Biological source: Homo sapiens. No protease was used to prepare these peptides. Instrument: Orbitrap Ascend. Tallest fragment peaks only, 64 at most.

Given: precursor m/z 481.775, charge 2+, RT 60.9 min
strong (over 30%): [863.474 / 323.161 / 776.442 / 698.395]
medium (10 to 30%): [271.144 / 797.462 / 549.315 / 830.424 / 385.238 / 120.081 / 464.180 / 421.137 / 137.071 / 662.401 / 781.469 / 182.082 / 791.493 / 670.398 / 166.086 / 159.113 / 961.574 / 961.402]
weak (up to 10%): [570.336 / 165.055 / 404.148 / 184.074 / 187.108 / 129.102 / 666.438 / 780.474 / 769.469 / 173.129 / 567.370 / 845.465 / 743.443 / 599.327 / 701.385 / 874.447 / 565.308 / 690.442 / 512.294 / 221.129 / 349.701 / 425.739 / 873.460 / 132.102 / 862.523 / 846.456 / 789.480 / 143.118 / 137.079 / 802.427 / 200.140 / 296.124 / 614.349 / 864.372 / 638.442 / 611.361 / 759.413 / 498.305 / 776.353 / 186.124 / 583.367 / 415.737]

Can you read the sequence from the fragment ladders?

Precursor (2+) at m/z 481.775: neutral mass 961.535 Da.

y ladder (C-terminus first), start = water + proton (19.018):
y1 166.086: +147.068 = F
y(n) 549.315: +383.229 = a gap that this step does not resolve
y(n) 662.401: +113.086 = L/I
y(n) 776.442: +114.041 = N
y(n) 863.474: +87.032 = S
The whole peptide (MH+) lies 99.07 above the last y ion, matching V

Reading the b ions from the N-terminus, with a proton (1.007) as the start:
b2 187.108: +186.101 = a gap (could be S + V, in either order)
b(n) 570.336: +383.228 = a gap that this step does not resolve
b(n) 698.395: +128.059 = Q
b(n) 797.462: +99.067 = V
(MH+ - H2O) less the final b ion: 147.07 = F

From b 570.336, y 549.315 and the neutral mass: 156.10 = R

For the matched peptide, VSNIRQVF, the calculated mass is 961.535 Da. Caveat: nothing in these steps tells L from I.

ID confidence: near certain
Labelled peaks: y(7) 863.474, y(6) 776.442, b(6) 698.395, b(7) 797.462, y(4) 549.315, imm F 120.081, y(5) 662.401, a(6) 670.398, y(1) 166.086, a(2) 159.113, b(5) 570.336, b(2) 187.108, a(7) 769.469, y(7)-H2O 845.465, int(NIRQ) 512.294, b(6)++ 349.701, y(7)-NH3 846.456, y(6)-NH3 759.413